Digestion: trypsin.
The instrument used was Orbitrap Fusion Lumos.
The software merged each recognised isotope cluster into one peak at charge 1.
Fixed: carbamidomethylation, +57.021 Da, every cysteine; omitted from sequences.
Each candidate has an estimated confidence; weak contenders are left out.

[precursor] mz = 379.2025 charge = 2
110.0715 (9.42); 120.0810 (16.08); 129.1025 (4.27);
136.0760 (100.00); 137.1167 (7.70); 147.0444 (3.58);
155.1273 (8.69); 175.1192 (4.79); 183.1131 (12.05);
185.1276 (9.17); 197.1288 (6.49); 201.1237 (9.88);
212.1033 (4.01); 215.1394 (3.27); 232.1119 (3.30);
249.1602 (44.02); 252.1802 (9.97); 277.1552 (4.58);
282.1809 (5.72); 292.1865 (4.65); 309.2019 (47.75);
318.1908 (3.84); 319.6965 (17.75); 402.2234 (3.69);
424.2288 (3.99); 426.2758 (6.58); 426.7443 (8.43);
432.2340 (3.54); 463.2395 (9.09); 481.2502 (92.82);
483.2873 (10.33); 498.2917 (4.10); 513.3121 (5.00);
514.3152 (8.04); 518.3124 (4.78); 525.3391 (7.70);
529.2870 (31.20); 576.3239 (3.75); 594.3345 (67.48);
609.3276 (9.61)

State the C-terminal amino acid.
Lysine, written K.

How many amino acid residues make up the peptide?
The peptide is 7 residues long.

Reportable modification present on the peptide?
Yes, it bears a heavy SILAC label on K7.

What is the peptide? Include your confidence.
1. YLGDGPK(+8) | 0.99

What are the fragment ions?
{"imm Y": 136.0760, "y1-H2O": 137.1167, "y1": 155.1273, "a2": 249.1602, "y2": 252.1802, "b2": 277.1552, "y3": 309.2019, "y4": 424.2288, "y5-H2O": 463.2395, "y5": 481.2502, "y6-H2O": 576.3239, "y6": 594.3345}

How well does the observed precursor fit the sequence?
The calculated m/z is 379.2022, so the error is +0.9 ppm.

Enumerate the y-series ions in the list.
y1, y2, y3, y4, y5 and y6.